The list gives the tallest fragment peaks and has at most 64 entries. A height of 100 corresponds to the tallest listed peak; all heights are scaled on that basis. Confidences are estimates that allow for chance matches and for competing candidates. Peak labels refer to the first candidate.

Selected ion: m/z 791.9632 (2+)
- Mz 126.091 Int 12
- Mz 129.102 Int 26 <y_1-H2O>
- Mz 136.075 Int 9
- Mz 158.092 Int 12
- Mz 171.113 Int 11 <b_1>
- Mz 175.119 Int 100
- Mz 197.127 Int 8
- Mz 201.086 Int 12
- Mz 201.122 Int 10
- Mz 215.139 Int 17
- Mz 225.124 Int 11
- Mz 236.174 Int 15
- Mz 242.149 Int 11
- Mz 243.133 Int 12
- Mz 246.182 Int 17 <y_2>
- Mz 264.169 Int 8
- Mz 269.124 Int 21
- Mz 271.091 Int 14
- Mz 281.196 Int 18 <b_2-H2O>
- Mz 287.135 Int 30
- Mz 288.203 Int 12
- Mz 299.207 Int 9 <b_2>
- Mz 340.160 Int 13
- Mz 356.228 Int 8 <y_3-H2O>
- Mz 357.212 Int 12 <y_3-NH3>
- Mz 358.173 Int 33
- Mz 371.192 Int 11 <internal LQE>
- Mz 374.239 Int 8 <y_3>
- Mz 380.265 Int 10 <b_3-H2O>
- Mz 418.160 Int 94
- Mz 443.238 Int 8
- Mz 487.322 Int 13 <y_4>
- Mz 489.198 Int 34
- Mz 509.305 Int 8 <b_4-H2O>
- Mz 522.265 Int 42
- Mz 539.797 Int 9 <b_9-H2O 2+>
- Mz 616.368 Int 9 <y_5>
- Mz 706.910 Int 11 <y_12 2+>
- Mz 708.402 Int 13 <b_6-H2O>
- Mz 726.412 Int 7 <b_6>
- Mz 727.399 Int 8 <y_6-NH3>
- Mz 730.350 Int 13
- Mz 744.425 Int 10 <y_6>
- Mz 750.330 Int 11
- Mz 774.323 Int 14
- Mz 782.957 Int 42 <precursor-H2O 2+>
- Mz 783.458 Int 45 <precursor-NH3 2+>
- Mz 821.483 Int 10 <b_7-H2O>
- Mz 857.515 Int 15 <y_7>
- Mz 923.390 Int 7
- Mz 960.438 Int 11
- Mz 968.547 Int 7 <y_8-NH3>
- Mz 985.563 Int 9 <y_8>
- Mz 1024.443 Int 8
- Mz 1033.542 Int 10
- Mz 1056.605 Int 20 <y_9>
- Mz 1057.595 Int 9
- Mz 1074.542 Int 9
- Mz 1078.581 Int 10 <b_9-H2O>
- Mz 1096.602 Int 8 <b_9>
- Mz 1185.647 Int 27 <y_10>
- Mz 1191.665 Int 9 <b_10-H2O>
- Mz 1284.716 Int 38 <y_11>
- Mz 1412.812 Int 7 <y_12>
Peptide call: (ac)-KKVEAQLQELQVK - high
Modifications: acetylation on the N-terminus
Molecular formula: C70H123N19O22
Matched intensity: 43%
Bond coverage: 11 of 12
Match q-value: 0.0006
Source protein: Myosin-9 (Myh9, Q8VDD5)
Position in protein: 1248-1260
Measured neutral mass: 1581.912 Da
Residues whose order the peaks leave open: V12-K13

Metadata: The sample was sourced from Mus musculus. The peptides result from digestion with trypsin. Acquisition: HCD on Orbitrap Fusion Lumos.